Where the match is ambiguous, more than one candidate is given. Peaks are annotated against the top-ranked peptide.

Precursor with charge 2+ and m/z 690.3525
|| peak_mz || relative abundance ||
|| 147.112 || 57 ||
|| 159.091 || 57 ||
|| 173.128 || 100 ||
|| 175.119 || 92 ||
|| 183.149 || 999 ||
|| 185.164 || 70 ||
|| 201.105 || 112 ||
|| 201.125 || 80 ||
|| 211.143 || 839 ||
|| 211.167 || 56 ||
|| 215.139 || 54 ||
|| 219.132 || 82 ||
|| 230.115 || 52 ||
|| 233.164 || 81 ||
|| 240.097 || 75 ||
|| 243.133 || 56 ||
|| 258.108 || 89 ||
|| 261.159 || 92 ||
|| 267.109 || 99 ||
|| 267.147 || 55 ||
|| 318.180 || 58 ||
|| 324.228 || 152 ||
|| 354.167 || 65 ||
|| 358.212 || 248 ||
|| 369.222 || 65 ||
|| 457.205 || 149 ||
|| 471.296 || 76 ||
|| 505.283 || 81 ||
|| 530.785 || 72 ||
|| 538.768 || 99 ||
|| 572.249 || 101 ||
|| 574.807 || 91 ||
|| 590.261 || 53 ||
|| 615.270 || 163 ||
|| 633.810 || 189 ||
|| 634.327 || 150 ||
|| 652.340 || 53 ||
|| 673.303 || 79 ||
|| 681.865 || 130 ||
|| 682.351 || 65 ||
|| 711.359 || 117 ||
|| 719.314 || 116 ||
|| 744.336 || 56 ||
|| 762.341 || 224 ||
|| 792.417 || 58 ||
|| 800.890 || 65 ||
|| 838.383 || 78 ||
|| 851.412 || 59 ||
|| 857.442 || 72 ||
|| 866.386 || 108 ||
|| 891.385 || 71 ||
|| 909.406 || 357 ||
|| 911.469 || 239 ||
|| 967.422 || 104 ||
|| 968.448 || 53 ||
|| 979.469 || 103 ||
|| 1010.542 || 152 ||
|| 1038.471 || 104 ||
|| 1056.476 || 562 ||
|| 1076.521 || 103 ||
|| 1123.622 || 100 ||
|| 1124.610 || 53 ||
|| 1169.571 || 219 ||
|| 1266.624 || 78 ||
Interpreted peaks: 457.21 [y4]; 615.27 [y6]; 762.34 [y7]; 909.41 [y8]; 1056.48 [y9]; 1169.57 [y10]; 1266.62 [y11]; 633.81 [y11++]; 211.14 [b2]; 324.23 [b3]; 471.30 [b4]; 530.79 [b9++]; 744.34 [y7-H2O]; 1038.47 [y9-H2O]; 183.15 [a2]; 233.16 [int. IF-CO]; 261.16 [int. IF]; 267.11 [int. HE]; 358.21 [int. PIF]; 505.28 [int. PIFF]
What it could be:
* LPIFFFGTHETA, probability 99%
Modifications: none
Elemental formula: C68H94N14O17
Mass error: -1.2 ppm
Intensity explained: 56%
Backbone bonds with an ion: 8 of 11
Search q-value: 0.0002

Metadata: The material is from Cricetulus griseus. Recorded for this sample: strain: CHO-K1 (monoclonal antibody producing); material: cells; medium: SFM-II; treatment: temperature shift to 31 °C. Digestion of the proteins employed trypsin. Setup: Orbitrap Eclipse, HCD.